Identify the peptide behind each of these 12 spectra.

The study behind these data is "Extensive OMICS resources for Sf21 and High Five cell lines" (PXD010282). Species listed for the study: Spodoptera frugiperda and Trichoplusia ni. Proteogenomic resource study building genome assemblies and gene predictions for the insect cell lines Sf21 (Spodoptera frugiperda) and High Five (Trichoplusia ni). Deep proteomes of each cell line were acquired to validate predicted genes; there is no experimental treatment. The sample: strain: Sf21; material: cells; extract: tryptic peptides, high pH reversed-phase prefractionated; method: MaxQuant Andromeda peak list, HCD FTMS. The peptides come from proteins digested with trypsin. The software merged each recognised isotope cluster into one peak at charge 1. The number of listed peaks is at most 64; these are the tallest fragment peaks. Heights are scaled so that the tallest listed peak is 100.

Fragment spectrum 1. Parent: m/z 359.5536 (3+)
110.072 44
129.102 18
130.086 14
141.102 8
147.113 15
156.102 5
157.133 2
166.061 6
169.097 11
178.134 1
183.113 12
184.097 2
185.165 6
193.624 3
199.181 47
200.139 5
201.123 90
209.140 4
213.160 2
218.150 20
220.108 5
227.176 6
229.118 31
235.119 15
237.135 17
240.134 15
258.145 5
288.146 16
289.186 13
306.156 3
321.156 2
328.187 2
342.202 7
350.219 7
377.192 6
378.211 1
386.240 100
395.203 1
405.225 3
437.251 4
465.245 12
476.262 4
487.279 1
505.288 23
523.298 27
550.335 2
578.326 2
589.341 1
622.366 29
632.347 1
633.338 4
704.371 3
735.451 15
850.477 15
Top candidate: LLDIVHPAAK (near certain)
Elemental formula: C50H85N13O13
Share of listed intensity explained: 86%
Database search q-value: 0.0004
Stretches of unproven order: none
Fragment ions: {"110.072": "H immonium", "129.102": "y1-H2O", "130.086": "y1-NH3", "141.102": "int(PA-CO)", "147.113": "y1", "169.097": "int(PA)", "185.165": "int(IV-CO)", "193.624": "y4++", "199.181": "a2", "200.139": "y2-H2O", "201.123": "y2-NH3", "209.140": "int(VH-CO)", "213.160": "int(IV)", "218.150": "y2", "227.176": "b2", "229.118": "int(LD)", "235.119": "int(HP)", "237.135": "int(VH)", "240.134": "int(PAA)", "289.186": "y3", "306.156": "int(HPA)", "328.187": "int(DIV)", "342.202": "b3", "350.219": "int(IVH)", "377.192": "int(HPAA)", "386.240": "y4", "405.225": "int(VHPA)", "465.245": "int(DIVH)", "523.298": "y5", "622.366": "y6", "735.451": "y7", "850.477": "y8"}

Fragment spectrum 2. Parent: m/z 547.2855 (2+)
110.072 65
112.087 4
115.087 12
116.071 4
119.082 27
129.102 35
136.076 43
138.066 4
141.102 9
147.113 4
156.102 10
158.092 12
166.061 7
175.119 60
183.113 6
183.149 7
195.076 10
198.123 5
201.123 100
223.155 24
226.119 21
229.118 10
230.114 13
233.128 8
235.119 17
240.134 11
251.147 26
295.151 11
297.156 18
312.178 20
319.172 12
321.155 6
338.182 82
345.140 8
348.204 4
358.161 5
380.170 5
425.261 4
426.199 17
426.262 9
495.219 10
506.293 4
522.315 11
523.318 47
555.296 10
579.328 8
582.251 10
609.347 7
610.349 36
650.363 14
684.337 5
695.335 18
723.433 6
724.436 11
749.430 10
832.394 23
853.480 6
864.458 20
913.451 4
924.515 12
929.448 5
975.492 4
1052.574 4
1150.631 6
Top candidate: TQDVAYQLR (near certain)
Elemental formula: C47H76N14O16
Share of listed intensity explained: 20%
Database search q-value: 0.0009
Stretches of unproven order: T1-Q2, Y6-L8
Fragment ions: {"112.087": "R-NH3 immonium", "136.076": "Y immonium", "158.092": "y1-NH3", "175.119": "y1", "230.114": "b2", "345.140": "b3", "426.199": "b4-H2O", "579.328": "y4", "650.363": "y5", "749.430": "y6", "864.458": "y7", "975.492": "y8-NH3"}

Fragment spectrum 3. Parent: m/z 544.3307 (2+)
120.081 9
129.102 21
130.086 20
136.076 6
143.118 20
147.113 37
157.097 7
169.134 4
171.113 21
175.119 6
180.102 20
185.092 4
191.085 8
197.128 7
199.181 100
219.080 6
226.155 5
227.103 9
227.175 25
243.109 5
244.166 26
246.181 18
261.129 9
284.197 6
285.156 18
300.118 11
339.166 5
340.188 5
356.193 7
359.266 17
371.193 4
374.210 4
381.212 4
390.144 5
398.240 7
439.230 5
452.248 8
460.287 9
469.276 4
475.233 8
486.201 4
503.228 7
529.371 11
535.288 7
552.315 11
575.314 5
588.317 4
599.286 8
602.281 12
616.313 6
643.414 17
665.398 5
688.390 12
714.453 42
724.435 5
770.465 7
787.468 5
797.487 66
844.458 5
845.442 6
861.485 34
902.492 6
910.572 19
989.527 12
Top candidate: LLM[Oxidation]ANGLLVK (near certain)
Elemental formula: C49H90N12O13S
Share of listed intensity explained: 70%
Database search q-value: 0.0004
Stretches of unproven order: none
Fragment ions: {"129.102": "y1-H2O", "130.086": "y1-NH3", "143.118": "int(GL-CO)", "147.113": "y1", "171.113": "int(GL)", "191.085": "int(M[Oxidation]A-CO)", "199.181": "a2", "219.080": "int(M[Oxidation]A)", "227.175": "b2", "243.109": "int(ANG)", "246.181": "y2", "261.129": "int(LM[Oxidation])", "284.197": "int(GLL)", "285.156": "int(NGL)", "356.193": "int(ANGL)", "359.266": "y3", "374.210": "b3", "390.144": "int(M[Oxidation]ANG)", "398.240": "int(NGLL)", "529.371": "y5", "552.315": "b6-CH4SO", "588.317": "a6", "599.286": "b6-NH3", "616.313": "b6", "643.414": "y6", "665.398": "b7-CH4SO", "714.453": "y7", "797.487": "y8-CH4SO", "844.458": "y8-NH3", "861.485": "y8", "910.572": "y9-CH4SO"}

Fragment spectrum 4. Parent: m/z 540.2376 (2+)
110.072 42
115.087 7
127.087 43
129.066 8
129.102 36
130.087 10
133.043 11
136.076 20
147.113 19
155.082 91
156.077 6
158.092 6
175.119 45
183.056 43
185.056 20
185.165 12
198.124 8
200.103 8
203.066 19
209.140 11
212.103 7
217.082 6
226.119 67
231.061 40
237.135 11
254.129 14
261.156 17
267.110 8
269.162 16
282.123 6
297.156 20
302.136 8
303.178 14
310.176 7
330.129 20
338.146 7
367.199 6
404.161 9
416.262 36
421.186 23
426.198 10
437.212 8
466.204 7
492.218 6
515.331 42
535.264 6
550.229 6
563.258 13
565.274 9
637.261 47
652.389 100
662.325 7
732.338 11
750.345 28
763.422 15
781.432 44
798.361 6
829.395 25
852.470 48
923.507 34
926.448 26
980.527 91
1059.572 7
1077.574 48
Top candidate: DDVISEC[Carbamidomethyl]NK (near certain)
Elemental formula: C42H70N12O19S
Share of listed intensity explained: 21%
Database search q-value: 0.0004
Stretches of unproven order: none
Fragment ions: {"129.102": "y1-H2O", "130.087": "y1-NH3", "133.043": "C(cam) immonium", "147.113": "y1", "203.066": "a2", "231.061": "b2", "261.156": "y2", "302.136": "a3", "330.129": "b3", "404.161": "y3-NH3", "421.186": "y3", "550.229": "y4", "637.261": "y5", "732.338": "y6-H2O", "750.345": "y6"}

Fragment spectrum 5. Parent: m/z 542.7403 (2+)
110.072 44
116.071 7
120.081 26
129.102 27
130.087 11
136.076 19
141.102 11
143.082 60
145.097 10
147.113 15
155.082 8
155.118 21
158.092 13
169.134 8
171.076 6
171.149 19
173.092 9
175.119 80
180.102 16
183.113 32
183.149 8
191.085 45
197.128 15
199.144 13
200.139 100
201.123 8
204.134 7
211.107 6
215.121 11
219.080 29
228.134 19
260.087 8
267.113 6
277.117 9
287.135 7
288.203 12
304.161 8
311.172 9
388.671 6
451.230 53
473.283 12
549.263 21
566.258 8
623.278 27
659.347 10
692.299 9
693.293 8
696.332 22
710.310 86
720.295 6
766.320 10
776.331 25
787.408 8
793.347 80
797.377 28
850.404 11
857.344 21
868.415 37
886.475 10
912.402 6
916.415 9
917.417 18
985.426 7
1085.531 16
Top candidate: NLM[Oxidation]SGDFER (near certain)
Elemental formula: C44H69N13O17S
Share of listed intensity explained: 43%
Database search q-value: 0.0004
Stretches of unproven order: N1-L2
Fragment ions: {"120.081": "F immonium", "158.092": "y1-NH3", "175.119": "y1", "200.139": "a2", "211.107": "b2-NH3", "228.134": "b2", "260.087": "int(SGD)", "287.135": "y2-NH3", "304.161": "y2", "311.172": "b3-CH4SO", "451.230": "y3", "566.258": "y4", "623.278": "y5", "692.299": "y6-H2O", "710.310": "y6", "793.347": "y7-CH4SO", "857.344": "y7"}

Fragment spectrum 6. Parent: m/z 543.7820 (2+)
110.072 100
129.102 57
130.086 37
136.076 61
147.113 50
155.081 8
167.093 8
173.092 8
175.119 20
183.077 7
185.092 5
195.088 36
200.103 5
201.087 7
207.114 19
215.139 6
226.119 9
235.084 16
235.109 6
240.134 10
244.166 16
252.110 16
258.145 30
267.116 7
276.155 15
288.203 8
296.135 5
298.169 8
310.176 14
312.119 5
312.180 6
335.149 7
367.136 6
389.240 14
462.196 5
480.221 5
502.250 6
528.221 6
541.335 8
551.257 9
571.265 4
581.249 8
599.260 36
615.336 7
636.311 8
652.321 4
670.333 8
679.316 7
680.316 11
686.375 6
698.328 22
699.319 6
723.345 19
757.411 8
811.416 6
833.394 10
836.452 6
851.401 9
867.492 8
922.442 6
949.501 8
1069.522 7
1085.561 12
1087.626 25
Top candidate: HGTTMAVLEK (near certain)
Elemental formula: C46H79N13O15S
Share of listed intensity explained: 52%
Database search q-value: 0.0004
Stretches of unproven order: T4-M5
Fragment ions: {"110.072": "H immonium", "129.102": "y1-H2O", "130.086": "y1-NH3", "147.113": "y1", "167.093": "a2", "195.088": "b2", "258.145": "y2-H2O", "276.155": "y2", "296.135": "b3", "389.240": "y3", "528.221": "b5", "541.335": "y5-H2O", "571.265": "a6", "581.249": "b6-H2O", "599.260": "b6", "670.333": "a7", "680.316": "b7-H2O", "698.328": "b7", "811.416": "b8", "922.442": "b9-H2O", "949.501": "y9"}

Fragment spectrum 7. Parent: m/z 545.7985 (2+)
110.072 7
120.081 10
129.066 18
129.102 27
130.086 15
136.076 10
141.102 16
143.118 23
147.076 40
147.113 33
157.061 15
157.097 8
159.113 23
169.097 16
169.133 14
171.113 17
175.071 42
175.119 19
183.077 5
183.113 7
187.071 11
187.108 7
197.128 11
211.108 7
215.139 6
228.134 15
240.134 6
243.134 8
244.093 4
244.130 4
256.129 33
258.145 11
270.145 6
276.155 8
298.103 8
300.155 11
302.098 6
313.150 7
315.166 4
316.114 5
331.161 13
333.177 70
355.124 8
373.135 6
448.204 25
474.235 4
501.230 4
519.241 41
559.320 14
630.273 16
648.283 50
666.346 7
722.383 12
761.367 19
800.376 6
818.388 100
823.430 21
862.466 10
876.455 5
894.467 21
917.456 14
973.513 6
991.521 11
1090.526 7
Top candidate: VPATYGVLDR (very likely)
Elemental formula: C49H79N13O15
Share of listed intensity explained: 14%
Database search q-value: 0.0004
Stretches of unproven order: G6-D9
Fragment ions: {"136.076": "Y immonium", "169.133": "a2", "175.119": "y1", "197.128": "b2", "559.320": "y5", "722.383": "y6", "823.430": "y7", "876.455": "y8-H2O", "894.467": "y8", "973.513": "y9-H2O", "991.521": "y9"}

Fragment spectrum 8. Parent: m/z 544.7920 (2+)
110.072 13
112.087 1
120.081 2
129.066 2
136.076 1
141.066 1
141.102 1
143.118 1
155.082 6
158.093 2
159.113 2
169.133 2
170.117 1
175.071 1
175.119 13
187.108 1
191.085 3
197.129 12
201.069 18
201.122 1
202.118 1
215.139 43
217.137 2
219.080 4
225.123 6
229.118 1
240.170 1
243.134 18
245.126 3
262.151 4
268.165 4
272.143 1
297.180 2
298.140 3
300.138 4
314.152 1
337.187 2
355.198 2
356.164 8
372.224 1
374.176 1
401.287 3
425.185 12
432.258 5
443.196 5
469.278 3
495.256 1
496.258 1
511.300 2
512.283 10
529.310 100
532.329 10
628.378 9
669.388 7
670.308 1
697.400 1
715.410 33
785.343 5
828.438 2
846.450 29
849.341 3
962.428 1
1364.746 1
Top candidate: ELMSVPGISR (near certain)
Elemental formula: C46H81N13O15S
Share of listed intensity explained: 79%
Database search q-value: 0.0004
Stretches of unproven order: E1-L2, G7-I8
Fragment ions: {"112.087": "R-NH3 immonium", "155.082": "int(PG)", "158.093": "y1-NH3", "159.113": "int(SV-CO)", "169.133": "int(VP-CO)", "175.119": "y1", "187.108": "int(SV)", "191.085": "int(MS-CO)", "197.129": "int(VP)", "201.069": "int(MS-H2O)", "201.122": "int(IS)", "215.139": "a2", "219.080": "int(MS)", "225.123": "b2-H2O", "243.134": "b2", "245.126": "y2-NH3", "262.151": "y2", "268.165": "int(PGI)", "355.198": "int(PGIS)", "356.164": "b3-H2O", "374.176": "b3", "432.258": "y4", "443.196": "b4-H2O", "511.300": "y5-H2O", "512.283": "y5-NH3", "529.310": "y5", "628.378": "y6", "697.400": "y7-H2O", "715.410": "y7", "828.438": "y8-H2O", "846.450": "y8"}

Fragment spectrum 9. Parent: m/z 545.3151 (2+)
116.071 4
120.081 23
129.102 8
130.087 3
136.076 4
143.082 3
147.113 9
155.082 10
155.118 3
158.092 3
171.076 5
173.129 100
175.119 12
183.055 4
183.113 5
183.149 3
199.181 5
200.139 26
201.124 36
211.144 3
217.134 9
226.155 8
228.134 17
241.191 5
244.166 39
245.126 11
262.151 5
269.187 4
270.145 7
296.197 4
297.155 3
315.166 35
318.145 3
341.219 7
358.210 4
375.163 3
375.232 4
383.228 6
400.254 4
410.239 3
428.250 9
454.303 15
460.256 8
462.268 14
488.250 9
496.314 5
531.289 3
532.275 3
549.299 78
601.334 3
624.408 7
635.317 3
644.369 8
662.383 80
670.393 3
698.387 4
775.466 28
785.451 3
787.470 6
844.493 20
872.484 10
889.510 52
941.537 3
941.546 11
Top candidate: SLNLLSSLSR (near certain)
Elemental formula: C46H84N14O16
Share of listed intensity explained: 69%
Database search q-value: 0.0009
Stretches of unproven order: S1-L2
Fragment ions: {"158.092": "y1-NH3", "173.129": "a2", "175.119": "y1", "183.113": "b2-H2O", "200.139": "int(LN-CO)", "201.124": "b2", "228.134": "int(LN)", "245.126": "y2-NH3", "262.151": "y2", "297.155": "b3-H2O", "315.166": "b3", "341.219": "int(LNL)", "358.210": "y3-NH3", "375.232": "y3", "400.254": "a4", "410.239": "b4-H2O", "428.250": "b4", "454.303": "int(LNLL)", "462.268": "y4", "531.289": "y5-H2O", "532.275": "y5-NH3", "549.299": "y5", "644.369": "y6-H2O", "662.383": "y6", "775.466": "y7", "872.484": "y8-NH3", "889.510": "y8"}

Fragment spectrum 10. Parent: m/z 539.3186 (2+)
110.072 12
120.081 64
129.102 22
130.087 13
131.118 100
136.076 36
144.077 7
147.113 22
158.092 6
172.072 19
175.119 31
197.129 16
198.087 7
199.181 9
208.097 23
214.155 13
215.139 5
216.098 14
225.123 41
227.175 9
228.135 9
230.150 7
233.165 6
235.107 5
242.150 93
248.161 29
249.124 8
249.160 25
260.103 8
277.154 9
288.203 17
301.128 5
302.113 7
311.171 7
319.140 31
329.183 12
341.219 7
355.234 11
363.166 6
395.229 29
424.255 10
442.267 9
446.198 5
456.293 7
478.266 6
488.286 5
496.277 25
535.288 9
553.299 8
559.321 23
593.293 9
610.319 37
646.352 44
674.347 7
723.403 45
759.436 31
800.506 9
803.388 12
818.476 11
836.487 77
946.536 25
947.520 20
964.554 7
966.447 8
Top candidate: LQLLNTFTK (near certain)
Elemental formula: C50H84N12O14
Share of listed intensity explained: 56%
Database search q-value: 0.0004
Stretches of unproven order: none
Fragment ions: {"120.081": "F immonium", "129.102": "y1-H2O", "130.087": "y1-NH3", "147.113": "y1", "198.087": "int(NT-H2O)", "199.181": "int(LL-CO)", "214.155": "a2", "216.098": "int(NT)", "225.123": "b2-NH3", "227.175": "int(LL)", "228.135": "int(LN)", "230.150": "y2-H2O", "242.150": "b2", "248.161": "y2", "249.124": "int(TF)", "311.171": "int(LNT-H2O)", "329.183": "int(LNT)", "341.219": "int(LLN)", "355.234": "b3", "363.166": "int(NTF)", "395.229": "y3", "442.267": "int(LLNT)", "478.266": "y4-H2O", "496.277": "y4", "593.293": "y5-NH3", "610.319": "y5", "723.403": "y6", "818.476": "y7-H2O", "836.487": "y7", "946.536": "y8-H2O", "947.520": "y8-NH3", "964.554": "y8"}

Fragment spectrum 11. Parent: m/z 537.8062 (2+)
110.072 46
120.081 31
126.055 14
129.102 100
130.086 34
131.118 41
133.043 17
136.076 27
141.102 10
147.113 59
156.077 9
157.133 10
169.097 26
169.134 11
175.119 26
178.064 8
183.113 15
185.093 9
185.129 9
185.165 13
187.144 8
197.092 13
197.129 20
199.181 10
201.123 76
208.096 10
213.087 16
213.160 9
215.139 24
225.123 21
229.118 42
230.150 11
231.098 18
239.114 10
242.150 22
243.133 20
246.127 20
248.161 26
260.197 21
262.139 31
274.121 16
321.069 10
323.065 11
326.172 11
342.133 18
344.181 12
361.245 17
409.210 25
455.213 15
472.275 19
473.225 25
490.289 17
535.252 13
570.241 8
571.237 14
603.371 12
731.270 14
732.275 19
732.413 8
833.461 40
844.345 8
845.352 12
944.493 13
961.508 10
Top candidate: IQTEIEITK (near certain)
Elemental formula: C47H83N11O17
Share of listed intensity explained: 35%
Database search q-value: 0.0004
Stretches of unproven order: I1-Q2
Fragment ions: {"129.102": "y1-H2O", "130.086": "y1-NH3", "147.113": "y1", "225.123": "b2-NH3", "230.150": "y2-H2O", "242.150": "b2", "248.161": "y2", "326.172": "b3-NH3", "344.181": "int(TEI)", "361.245": "y3", "455.213": "b4-NH3", "472.275": "y4-H2O", "473.225": "int(TEIE)", "490.289": "y4", "603.371": "y5", "732.413": "y6", "833.461": "y7", "944.493": "y8-NH3"}

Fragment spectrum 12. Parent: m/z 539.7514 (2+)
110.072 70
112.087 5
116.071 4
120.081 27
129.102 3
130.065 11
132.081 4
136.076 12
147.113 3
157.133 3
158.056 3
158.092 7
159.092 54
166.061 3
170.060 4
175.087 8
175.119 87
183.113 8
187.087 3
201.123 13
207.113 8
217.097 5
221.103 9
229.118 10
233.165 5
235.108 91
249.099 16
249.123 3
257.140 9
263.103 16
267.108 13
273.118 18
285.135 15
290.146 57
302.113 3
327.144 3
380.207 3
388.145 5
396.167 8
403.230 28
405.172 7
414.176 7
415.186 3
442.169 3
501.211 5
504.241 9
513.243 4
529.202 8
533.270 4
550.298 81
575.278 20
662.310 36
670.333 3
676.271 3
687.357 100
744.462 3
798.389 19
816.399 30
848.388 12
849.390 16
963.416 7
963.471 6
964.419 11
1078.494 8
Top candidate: DFEHFIDR (near certain)
Elemental formula: C49H67N13O15
Share of listed intensity explained: 72%
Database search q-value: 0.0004
Stretches of unproven order: none
Fragment ions: {"110.072": "H immonium", "112.087": "R-NH3 immonium", "120.081": "F immonium", "158.092": "y1-NH3", "175.119": "y1", "201.123": "int(ID-CO)", "229.118": "int(ID)", "235.108": "a2", "249.099": "int(EH-H2O)", "257.140": "int(HF-CO)", "263.103": "b2", "267.108": "int(EH)", "273.118": "y2-NH3", "285.135": "int(HF)", "290.146": "y2", "396.167": "int(FEH-H2O)", "403.230": "y3", "414.176": "int(FEH)", "501.211": "a4", "513.243": "int(HFID)", "529.202": "b4", "533.270": "y4-NH3", "550.298": "y4", "670.333": "y5-NH3", "676.271": "b5", "687.357": "y5", "798.389": "y6-H2O", "816.399": "y6", "963.471": "y7", "1078.494": "parent"}